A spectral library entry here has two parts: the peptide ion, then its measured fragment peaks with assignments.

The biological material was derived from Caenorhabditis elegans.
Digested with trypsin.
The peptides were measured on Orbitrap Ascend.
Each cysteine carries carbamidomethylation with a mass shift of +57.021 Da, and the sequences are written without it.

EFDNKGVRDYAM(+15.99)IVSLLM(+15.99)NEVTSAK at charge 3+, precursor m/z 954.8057
106.127 20
106.164 23
106.201 12
129.102 14 y1-H2O
143.484 16
147.113 11 y1
249.123 14 a2
286.140 11
305.181 18 y3
406.229 31 y4
505.298 13 y5
712.815 15 b12-H2O^2
713.315 20 b12-NH3^2
721.821 45 b12^2
727.880 17
748.386 34 y7
764.369 23
764.866 24
769.357 17 b13-H2O^2
771.398 12
778.363 51 b13^2
813.899 13
817.904 13
818.893 17 b14-H2O^2
827.896 53 b14^2
828.399 61 b14^2 M+1
831.420 25 y8-CH4SO
862.407 15 b15-H2O^2
862.906 18 b15-NH3^2
871.416 22 b15^2
895.418 56 y8
897.434 13
918.951 15 b16-H2O^2
919.449 24 b16-NH3^2
927.957 19 b16^2
928.462 33 b8-H2O
933.473 34 precursor-CH4SO^3
933.807 81 precursor-CH4SO^3 M+1
944.506 21 y9-CH4SO
948.799 22 precursor-H2O^3
949.135 73 precursor-NH3^3
951.462 12
984.500 14 b17^2
984.995 22 b17^2 M+1
1008.503 65 y9
1027.549 13
1036.487 44
1057.583 11 y10-CH4SO
1059.022 13
1093.026 18
1115.067 16 y20^2
1115.568 24 y20^2 M+1
1121.590 23 y10
1144.620 33 y11-CH4SO
1171.601 15
1176.571 11
1179.585 11
1180.066 15
1208.617 100 y11
1232.590 11
1243.687 12 y12-CH4SO
1275.098 14
1307.686 39 y12
1359.656 11
Estimated probability: 99%

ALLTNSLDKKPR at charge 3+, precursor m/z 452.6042
120.081 3
120.567 3
120.572 3
128.107 2
129.102 7
142.123 2
143.479 2
147.113 1
152.082 2
157.133 48 a2
175.119 6 y1
185.092 5
185.128 13 b2
187.144 3 int LT-CO
199.180 4 int LL-CO
204.134 2
215.139 4 int LT
216.098 3 int TN
227.175 2 int LL
262.085 2
264.685 2 y4^2
272.172 8 y2
303.130 2 int TNS
333.188 2
339.210 2
357.706 2
358.197 2
391.231 5 y10^3
400.266 4 y3
422.257 4 y7^2
422.922 2
428.927 1 y11^3
430.737 3
445.906 3
446.272 1
470.764 4 y8-NH3^2
479.277 12 y8^2
512.282 2
520.796 2 y9-H2O^2
521.290 4 y9-NH3^2
528.363 10 y4
529.801 51 y9^2
534.792 4
543.315 4
547.321 4
577.339 12 y10-H2O^2
586.343 100 y10^2
604.358 7
613.278 4
618.358 3
621.338 2
622.259 1
633.879 2 y11-H2O^2
642.383 3
642.885 6 y11^2
643.388 15 y5
676.364 2
677.365 2
720.409 6
756.474 5 y6
843.505 7 y7
900.515 2
957.548 7 y8
1058.588 2 y9
Estimated probability: 99%